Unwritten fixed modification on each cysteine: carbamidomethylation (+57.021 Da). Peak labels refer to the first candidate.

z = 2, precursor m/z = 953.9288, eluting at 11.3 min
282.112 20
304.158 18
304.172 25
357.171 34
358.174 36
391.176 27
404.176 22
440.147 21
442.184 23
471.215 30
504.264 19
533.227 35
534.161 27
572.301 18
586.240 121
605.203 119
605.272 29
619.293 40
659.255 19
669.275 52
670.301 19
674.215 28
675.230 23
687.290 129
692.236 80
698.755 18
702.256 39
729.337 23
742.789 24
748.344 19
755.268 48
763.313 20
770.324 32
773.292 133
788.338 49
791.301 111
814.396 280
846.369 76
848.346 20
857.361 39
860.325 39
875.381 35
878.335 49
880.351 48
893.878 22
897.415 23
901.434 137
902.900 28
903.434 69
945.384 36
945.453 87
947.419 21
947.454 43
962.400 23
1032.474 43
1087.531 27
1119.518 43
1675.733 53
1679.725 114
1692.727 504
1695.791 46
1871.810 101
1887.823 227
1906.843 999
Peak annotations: precursor 1906.84, b6 687.29, b5 586.24, y15 1679.73, y8 945.45, b6-H2O 669.28, b7 788.34, y9 1032.47, y10 1119.52, y5 619.29, b8-H2O 857.36, b9-NH3 945.38, b8 875.38, b3 357.17, b7-H2O 770.32, b4 471.22, y3 391.18, b9 962.40, y6-H2O 729.34, y4 504.26, PTQDLD internal 670.30
Top hit: NLENDTTSSPTQDLDEK
Probability correct: 0.99
Mods: none
Chemical formula: C76H123N21O36
Backbone bonds with an ion: 11 of 16
Protein: Eisosome protein SEG1 (SEG1, Q04279)
Protein positions: 442-458
Protein's organism: Saccharomyces cerevisiae

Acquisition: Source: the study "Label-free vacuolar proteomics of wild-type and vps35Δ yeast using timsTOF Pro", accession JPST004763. In terms of species, the sample is from Saccharomyces cerevisiae. The sample: strain: BY4741; material: isolated vacuoles; genotype: vps35 deletion; time: stationary phase. Enzyme: trypsin. The peptides were measured on timsTOF Pro.